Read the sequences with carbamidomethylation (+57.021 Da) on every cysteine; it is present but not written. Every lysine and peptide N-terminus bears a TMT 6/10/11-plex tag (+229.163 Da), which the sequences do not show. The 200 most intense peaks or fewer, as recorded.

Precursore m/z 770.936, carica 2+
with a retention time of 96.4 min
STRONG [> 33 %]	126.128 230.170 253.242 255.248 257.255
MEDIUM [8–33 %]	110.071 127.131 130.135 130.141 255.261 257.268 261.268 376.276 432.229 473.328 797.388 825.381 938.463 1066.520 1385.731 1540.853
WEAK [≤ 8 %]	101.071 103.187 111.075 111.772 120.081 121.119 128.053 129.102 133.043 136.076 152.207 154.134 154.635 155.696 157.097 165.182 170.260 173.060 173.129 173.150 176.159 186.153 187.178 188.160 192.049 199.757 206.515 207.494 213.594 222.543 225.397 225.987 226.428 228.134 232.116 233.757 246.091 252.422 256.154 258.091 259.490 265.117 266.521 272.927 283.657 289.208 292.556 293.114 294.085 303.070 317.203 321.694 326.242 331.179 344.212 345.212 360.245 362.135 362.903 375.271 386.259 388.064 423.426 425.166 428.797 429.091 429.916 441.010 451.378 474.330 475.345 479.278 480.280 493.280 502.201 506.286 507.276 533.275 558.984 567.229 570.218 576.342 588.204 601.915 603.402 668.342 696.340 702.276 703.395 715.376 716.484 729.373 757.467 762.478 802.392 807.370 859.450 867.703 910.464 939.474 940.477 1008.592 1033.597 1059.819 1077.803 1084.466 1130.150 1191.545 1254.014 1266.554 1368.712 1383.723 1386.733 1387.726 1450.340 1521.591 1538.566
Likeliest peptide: SDTYELQVK (confidence 99%)
Intensity explained: 39%; From protein: Dolichyl-diphosphooligosaccharide--protein glycosyltransferase subunit MAGT1 (A0A3Q2EEY8); Protein's organism: Cyprinodon variegatus; Measured neutral mass: 1539.857 Da; Order taken from the database: none
Assigned peaks: tag reporter (126.128), whole tag (230.170), b5+ (825.381), b2+ (432.229), y1+ (376.276), b7+ (1066.520), tag reporter (130.135), tag reporter (127.131), b6+ (938.463), tag reporter (130.141), p+ (1540.853), a5+ (797.388), b4+ (696.340), b3+ (533.275), y2+ (475.345), y3+ (603.402), a1+ (289.208), y4+ (716.484), b1+ (317.203), a4+ (668.342), y6+ (1008.592), b5-H2O+ (807.370), immonium Y (136.076), immonium Q (101.071), b6+ isotope (939.474), b6+ 2nd isotope (940.477)

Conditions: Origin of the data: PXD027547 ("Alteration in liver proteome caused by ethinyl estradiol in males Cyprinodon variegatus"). The sample was obtained from Cyprinodon variegatus. Sample conditions: run type: fraction series; material: liver; sex: male; TMT mix: 5 ethinyl estradiol 100 ng/L pools and 5 solvent control (DMSO) pools; time: 7 days exposure. Protein cleavage by trypsin. Spectra were acquired on LTQ Orbitrap Elite.